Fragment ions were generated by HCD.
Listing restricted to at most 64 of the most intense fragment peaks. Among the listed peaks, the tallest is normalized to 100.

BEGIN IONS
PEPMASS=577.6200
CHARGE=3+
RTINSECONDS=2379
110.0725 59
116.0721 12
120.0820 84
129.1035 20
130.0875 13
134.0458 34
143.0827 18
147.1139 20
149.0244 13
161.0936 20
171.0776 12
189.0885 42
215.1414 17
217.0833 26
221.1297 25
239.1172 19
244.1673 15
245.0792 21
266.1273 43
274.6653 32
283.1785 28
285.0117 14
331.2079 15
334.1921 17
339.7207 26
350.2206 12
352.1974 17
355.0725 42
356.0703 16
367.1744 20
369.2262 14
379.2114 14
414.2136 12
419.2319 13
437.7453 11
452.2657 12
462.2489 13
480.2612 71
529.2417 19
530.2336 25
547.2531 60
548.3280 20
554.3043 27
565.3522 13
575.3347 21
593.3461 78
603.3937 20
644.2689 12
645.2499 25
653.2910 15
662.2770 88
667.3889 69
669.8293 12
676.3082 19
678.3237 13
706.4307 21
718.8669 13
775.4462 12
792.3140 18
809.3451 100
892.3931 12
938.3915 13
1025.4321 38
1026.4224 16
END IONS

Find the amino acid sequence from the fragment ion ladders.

The precursor ion at m/z 577.6200 carries charge 3+, so its neutral mass is 1729.838 Da.

y ions, from the C-terminus, starting at water plus a proton (19.018):
y1 134.0458: +115.0280 = D
y? 547.2531: +413.2073 = a gap, not read here
y? 662.2770: +115.0239 = D
y? 809.3451: +147.0681 = F
y? 938.3915: +129.0464 = E
y? 1025.4321: +87.0406 = S
What is left from the last y ion to MH+: 705.41 = a gap, not read here

b series, read from the N-terminus, beginning at a proton (1.007):
b2 215.1414: +214.1341 = a gap that could be L/I + T
b3 352.1974: +137.0560 = H
b4 480.2612: +128.0638 = Q
b5 593.3461: +113.0849 = L/I
b6 706.4307: +113.0846 = L/I

Partial sequence: [214.1341 Da]HQLLSEFD[413.2073 Da]D. Leu and Ile weigh the same, so both are written L.

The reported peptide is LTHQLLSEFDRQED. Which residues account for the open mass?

LT accounts for the 214.1341 gap (calc. 214.132).
RQE accounts for the 413.2073 gap (calc. 413.202).
Total: 1729.827 Da calculated, 1729.838 Da from the precursor.

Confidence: secure, 99%
Peak annotations: imm. H 110.0725; imm. F 120.0820; y1 134.0458; SE-CO internal 189.0885; b2 215.1414; SE internal 217.0833; TH internal 239.1172; y2-H2O 245.0792; HQ internal 266.1273; b3-H2O 334.1921; b3 352.1974; THQ internal 367.1744; HQL internal 379.2114; RQE internal 414.2136; a4 452.2657; b4-H2O 462.2489; b4 480.2612; y4-H2O 529.2417; y4-NH3 530.2336; y4 547.2531; a5 565.3522; b5-H2O 575.3347; b5 593.3461; y5-H2O 644.2689; y5-NH3 645.2499; y5 662.2770; b6 706.4307; b7-H2O 775.4462; y6-NH3 792.3140; y6 809.3451; y7 938.3915; y8 1025.4321